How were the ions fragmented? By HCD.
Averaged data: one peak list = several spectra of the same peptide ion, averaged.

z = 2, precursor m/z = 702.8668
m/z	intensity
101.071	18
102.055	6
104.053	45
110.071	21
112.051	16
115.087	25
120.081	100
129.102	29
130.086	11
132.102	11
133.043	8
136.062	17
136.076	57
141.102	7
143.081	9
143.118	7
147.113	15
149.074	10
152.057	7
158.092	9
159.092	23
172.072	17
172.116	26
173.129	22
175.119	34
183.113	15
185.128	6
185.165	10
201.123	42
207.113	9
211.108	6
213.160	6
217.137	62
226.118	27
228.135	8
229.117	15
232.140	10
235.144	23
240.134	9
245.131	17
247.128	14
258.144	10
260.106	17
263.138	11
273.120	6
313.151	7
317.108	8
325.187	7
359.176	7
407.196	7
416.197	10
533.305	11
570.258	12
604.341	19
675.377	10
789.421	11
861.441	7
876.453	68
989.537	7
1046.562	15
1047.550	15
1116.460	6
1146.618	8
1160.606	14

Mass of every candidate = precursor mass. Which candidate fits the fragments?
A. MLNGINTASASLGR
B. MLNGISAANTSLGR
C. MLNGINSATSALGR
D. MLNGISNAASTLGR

It's D: MLNGISNAASTLGR. b and y ions matched in the spectrum: 9 for A, 11 for B, 11 for C and 13 for D.

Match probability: 0.99
Fragment annotation:
104.053 imm(M)
158.092 y(1)-NH3
175.119 y(1)
217.137 a(2)
232.140 y(2)
240.134 internal-GIS-H2O
245.131 b(2)
258.144 internal-GIS
273.120 internal-SNA
359.176 b(3)
416.197 b(4)
533.305 y(5)
604.341 y(6)
675.377 y(7)
789.421 y(8)
876.453 y(9)
989.537 y(10)
1046.562 y(11)
1047.550 y(11) M+1
1160.606 y(12)